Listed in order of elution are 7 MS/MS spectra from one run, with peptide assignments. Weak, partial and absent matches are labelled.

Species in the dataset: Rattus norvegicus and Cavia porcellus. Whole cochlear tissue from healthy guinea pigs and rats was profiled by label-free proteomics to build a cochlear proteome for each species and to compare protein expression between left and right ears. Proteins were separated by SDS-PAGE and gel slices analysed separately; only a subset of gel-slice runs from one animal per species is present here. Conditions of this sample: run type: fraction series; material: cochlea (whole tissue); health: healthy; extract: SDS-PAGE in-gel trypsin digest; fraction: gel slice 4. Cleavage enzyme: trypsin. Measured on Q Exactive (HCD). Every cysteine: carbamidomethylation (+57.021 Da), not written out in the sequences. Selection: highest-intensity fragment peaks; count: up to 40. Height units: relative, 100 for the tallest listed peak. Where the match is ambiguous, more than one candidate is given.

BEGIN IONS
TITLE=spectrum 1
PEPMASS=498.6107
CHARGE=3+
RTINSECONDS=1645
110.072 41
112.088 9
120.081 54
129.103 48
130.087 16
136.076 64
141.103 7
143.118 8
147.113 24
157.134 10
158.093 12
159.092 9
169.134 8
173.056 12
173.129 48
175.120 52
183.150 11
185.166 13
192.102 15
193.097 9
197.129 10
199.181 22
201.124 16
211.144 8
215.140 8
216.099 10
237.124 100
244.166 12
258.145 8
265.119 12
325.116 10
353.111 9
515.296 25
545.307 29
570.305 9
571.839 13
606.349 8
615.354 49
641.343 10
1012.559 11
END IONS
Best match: TYSLGSALRPSVSR 90%
Assigned peaks: 112.088 Imm-R-NH3, 136.076 Imm-Y, 158.093 y1-NH3+, 173.129 internal SL-CO, 175.120 y1+, 201.124 internal SL, 216.099 internal GSA, 237.124 a2+, 258.145 internal SLG, 265.119 b2+, 515.296 y10++, 545.307 y5+, 571.839 y11++, 606.349 y12-H2O++, 615.354 y12++, 1012.559 y10-NH3+

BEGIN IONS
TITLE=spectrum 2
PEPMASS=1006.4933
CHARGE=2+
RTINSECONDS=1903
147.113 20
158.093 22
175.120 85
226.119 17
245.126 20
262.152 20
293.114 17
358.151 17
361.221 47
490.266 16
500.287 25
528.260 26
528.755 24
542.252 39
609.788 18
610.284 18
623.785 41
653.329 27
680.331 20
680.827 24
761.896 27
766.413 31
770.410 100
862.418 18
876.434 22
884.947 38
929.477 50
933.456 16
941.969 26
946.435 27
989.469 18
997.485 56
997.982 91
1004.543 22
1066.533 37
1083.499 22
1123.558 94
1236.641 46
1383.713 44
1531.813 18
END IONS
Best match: ENNDRFIGHYLYEVSR 99%
Assigned peaks: 158.093 y1-NH3+, 175.120 y1+, 245.126 y2-NH3+, 262.152 y2+, 293.114 internal YE, 358.151 internal GHY, 361.221 y3+, 490.266 y4+, 542.252 b9++, 623.785 b10++, 653.329 y5+, 680.331 b11++, 680.827 b11++ iso1, 761.896 y12-NH3++, 766.413 y6+, 770.410 y12++, 876.434 y14-NH3++, 884.947 y14++, 929.477 y7+, 933.456 y15-NH3++, 941.969 y15++, 946.435 b8+, 997.485 prec-H2O++, 997.982 prec-NH3++, 1066.533 y8+, 1083.499 b9+, 1123.558 y9+, 1236.641 y10+, 1383.713 y11+

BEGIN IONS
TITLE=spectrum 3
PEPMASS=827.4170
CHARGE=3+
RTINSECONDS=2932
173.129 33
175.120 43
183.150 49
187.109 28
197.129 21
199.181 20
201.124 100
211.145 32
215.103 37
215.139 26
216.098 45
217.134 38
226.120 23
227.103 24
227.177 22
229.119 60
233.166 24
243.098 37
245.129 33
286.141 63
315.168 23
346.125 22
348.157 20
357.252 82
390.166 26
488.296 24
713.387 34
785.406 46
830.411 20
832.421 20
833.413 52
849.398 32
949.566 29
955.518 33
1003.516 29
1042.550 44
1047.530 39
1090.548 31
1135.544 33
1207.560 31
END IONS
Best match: DLGITNVFSGAADLSGITEDM[Oxidation]PLK 60%
Assigned peaks: 201.124 a2+, 216.098 internal SGA, 229.119 b2+, 286.141 b3+, 315.168 internal TNV, 346.125 internal TED, 357.252 y3+, 713.387 b7+, 785.406 y7-CH4SO+, 849.398 y7+, 955.518 y9-CH4SO+, 1042.550 y10-CH4SO+

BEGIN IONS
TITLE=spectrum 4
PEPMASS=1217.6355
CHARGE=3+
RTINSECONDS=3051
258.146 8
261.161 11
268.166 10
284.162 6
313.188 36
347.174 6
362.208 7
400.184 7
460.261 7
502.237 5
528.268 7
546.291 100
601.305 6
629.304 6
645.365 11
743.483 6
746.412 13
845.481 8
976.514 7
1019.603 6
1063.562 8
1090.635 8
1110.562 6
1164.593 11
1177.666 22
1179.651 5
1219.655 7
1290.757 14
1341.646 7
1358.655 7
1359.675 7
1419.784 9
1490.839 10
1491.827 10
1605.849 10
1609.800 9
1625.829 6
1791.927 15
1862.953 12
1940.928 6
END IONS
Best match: WNSGALTSGVHTFPAVLQSGLYSLTSMVTVPSSQK 90%
Assigned peaks: 258.146 y2-NH3+, 268.166 internal PAV, 284.162 internal VPS, 362.208 y3+, 400.184 internal PSSQ, 528.268 y5-H2O+, 546.291 y5+, 629.304 b6+, 645.365 y6+, 746.412 y7+, 845.481 y8+, 976.514 y9+, 1063.562 y10+, 1110.562 b11+, 1164.593 y11+, 1341.646 b13-NH3+, 1358.655 b13+, 1625.829 b16+
Probably co-isolated: LFAQLAGEDAEISAFELQTILR/2 at m/z 1218.16, with 261.161 b2+, 460.261 b4+, 743.483 y6+, 1019.603 y8+, 1090.635 y9+, 1177.666 y10+, 1290.757 y11+, 1490.839 y13+, 1791.927 y16+

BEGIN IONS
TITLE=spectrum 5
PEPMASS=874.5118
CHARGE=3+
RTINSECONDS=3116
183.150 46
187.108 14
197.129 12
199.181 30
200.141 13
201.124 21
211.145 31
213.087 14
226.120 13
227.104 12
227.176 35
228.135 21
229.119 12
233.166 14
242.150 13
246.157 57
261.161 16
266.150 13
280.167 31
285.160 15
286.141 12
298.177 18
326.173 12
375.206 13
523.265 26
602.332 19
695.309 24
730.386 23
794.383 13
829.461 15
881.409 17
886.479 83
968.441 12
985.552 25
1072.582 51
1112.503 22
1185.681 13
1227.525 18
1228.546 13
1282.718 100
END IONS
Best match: LLLFSPSVVNLGVPLSVGVQLQDAR 90%
Assigned peaks: 183.150 internal PL-CO, 187.108 internal SV, 197.129 internal VP, 199.181 a2+, 200.141 internal NL-CO, 201.124 internal LS, 211.145 internal PL, 227.176 b2+, 228.135 internal NL, 233.166 internal LF-CO, 242.150 internal QL, 246.157 y2+, 261.161 internal LF, 280.167 internal PLS-H2O, 285.160 internal NLG, 298.177 internal PLS, 602.332 y5+, 730.386 y6+, 829.461 y7+, 886.479 y8+, 985.552 y9+, 1072.582 y10+, 1185.681 y11+, 1282.718 y12+

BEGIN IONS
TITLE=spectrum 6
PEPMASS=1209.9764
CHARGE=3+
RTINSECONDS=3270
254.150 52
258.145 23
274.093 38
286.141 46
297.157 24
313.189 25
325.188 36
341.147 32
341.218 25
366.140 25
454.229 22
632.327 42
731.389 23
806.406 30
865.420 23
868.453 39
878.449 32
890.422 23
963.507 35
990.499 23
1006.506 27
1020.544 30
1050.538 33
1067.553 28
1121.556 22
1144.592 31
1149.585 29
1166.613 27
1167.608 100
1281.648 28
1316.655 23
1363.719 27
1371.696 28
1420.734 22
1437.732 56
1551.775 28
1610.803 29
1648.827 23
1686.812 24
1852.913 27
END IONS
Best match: KLDSLTTGFGFPVGAATLADEVGVDVAQHVAEDLGK 90%
Assigned peaks: 254.150 internal PVG, 286.141 internal EVG, 325.188 internal PVGA, 632.327 y6+, 731.389 y7+, 868.453 y8+, 963.507 b9+, 1020.544 b10+, 1050.538 y10-NH3+, 1067.553 y10+, 1149.585 b11-H2O+, 1166.613 y11+, 1167.608 b11+, 1281.648 y12+, 1316.655 b27++, 1363.719 b13+, 1371.696 b28-H2O++, 1420.734 b14+, 1437.732 y14+, 1648.827 y16-NH3+

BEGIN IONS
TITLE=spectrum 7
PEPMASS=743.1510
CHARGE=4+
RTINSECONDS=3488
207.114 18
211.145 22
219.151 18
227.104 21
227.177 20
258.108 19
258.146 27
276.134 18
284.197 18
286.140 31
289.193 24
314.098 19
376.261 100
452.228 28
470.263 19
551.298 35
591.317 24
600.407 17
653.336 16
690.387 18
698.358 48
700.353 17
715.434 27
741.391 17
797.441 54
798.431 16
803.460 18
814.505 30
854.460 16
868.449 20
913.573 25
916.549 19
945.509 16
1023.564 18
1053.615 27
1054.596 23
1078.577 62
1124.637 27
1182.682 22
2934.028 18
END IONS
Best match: LSNHVFVFQGAGEAAM[Oxidation]GIAHLLVMALEK 90%
Assigned peaks: 258.108 internal AGE, 258.146 y2-H2O+, 452.228 b4+, 551.298 b5+, 591.317 y5+, 690.387 y6+, 698.358 b6+, 797.441 b7+, 803.460 y7+, 916.549 y8+, 1053.615 y9+, 1124.637 y10+